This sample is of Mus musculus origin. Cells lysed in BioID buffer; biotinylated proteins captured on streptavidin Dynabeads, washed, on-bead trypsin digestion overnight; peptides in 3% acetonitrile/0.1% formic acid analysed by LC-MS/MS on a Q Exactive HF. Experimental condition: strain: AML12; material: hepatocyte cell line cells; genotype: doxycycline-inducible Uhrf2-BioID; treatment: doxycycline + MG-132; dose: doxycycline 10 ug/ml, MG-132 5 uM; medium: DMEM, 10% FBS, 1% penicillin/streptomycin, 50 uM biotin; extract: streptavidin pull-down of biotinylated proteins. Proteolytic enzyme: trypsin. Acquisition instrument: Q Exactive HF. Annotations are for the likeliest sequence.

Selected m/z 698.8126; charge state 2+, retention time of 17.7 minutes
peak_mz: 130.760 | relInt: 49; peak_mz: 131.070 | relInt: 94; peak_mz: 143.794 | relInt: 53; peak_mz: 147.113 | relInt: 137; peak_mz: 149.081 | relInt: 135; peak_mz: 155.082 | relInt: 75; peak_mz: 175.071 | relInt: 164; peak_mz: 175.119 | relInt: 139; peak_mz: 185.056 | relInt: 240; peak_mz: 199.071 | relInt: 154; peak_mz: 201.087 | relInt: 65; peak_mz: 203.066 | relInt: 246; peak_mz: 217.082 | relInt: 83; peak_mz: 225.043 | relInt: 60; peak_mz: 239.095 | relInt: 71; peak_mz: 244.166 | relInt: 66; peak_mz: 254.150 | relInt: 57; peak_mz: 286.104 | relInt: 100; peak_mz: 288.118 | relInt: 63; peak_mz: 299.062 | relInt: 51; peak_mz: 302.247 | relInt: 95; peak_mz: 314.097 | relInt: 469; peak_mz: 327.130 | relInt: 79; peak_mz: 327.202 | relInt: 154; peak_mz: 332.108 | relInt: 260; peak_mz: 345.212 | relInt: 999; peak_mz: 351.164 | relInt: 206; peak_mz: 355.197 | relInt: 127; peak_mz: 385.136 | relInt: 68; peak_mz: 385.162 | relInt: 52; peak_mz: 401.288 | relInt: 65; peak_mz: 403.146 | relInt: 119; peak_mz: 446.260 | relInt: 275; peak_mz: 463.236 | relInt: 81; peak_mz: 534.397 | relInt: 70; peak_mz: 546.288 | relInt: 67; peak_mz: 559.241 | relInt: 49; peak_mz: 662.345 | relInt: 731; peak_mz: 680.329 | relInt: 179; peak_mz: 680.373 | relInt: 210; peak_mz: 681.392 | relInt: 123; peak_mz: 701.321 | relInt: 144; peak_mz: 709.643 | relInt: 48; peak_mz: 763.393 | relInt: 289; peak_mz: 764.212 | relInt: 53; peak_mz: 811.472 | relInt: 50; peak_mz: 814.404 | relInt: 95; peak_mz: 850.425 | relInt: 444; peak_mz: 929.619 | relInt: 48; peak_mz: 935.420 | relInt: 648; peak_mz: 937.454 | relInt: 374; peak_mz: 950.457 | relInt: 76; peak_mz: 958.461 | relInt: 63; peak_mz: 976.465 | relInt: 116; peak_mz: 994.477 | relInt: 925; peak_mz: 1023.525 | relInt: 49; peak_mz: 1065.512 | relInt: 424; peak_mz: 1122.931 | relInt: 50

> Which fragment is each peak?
{"a2": 175.071, "y1": 175.119, "b2-H2O": 185.056, "internal SE-H2O": 199.071, "internal EA": 201.087, "b2": 203.066, "internal SE": 217.082, "internal SEA": 288.118, "b3-H2O": 314.097, "b3": 332.108, "b4-H2O": 385.136, "b4": 403.146, "y6": 662.345, "y7": 763.393, "y8": 850.425, "y9": 937.454, "y10-H2O": 976.465, "y10": 994.477, "y11": 1065.512}

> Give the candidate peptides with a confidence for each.
  DSEAGSSTPTTSTR (confident)

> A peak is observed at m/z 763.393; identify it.
That's y7 at m/z 763.393, in other words the last 7 residues (TPTTSTR), charge 1+.

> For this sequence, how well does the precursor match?
Since the calculated m/z is 698.8130, the error works out to -0.5 ppm.

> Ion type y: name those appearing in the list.
y1, y6, y7, y8, y9, y10 and y11.